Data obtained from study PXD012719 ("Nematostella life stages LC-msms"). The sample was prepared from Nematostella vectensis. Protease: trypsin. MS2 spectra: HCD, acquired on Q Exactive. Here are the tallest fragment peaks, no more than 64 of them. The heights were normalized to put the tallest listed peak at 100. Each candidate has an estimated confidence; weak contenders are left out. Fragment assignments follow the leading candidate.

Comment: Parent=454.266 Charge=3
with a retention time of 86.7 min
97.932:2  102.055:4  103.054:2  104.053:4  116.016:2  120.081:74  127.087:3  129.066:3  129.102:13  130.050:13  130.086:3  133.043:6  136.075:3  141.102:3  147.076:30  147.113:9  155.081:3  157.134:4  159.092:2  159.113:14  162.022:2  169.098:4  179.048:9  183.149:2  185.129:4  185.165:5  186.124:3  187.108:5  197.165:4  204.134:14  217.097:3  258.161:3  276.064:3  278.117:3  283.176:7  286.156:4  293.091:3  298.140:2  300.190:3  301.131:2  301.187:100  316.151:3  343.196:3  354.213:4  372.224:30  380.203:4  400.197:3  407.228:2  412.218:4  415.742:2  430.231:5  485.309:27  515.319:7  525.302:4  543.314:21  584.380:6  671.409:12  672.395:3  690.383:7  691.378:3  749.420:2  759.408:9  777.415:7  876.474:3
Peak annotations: y3 = 301.187, immonium F = 120.081, y4 = 372.224, y5 = 485.309, b5 = 543.314, y2 = 204.134, y1-H2O = 129.102, y7 = 671.409, y1 = 147.113, b7-H2O = 759.408, b6 = 690.383, b7 = 777.415, a5 = 515.319, y3-H2O = 283.176, y6 = 584.380, b4 = 430.231, y2-NH3 = 187.108, internal IA-CO = 157.134, internal IA = 185.129, b7-H2O++ = 380.203, b5-H2O = 525.302, b4-H2O = 412.218, internal AP = 169.098, y4-H2O = 354.213, internal AP-CO = 141.102, y1-NH3 = 130.086, b8 = 876.474, y2-H2O = 186.124, internal SVI = 300.190, internal PG = 155.081, internal DSL = 316.151, b3 = 343.196, internal PG-CO = 127.087, internal DSL-H2O = 298.140, a7 = 749.420
Sequence: KVDSLFSVIAPGK (confidence 99%)
Modified residues: none
Chemical formula: C63H105N15O18
Monoisotopic mass: 1359.7762 Da
Matched intensity: 75%
Backbone bonds with an ion: 10 of 12
Source protein: Fibrinogen C-terminal domain-containing protein (NEMVEDRAFT_v1g248548, A7T1U4)
Species: Nematostella vectensis
Observed mass: 1359.776 Da
Order taken from the database: K1-D3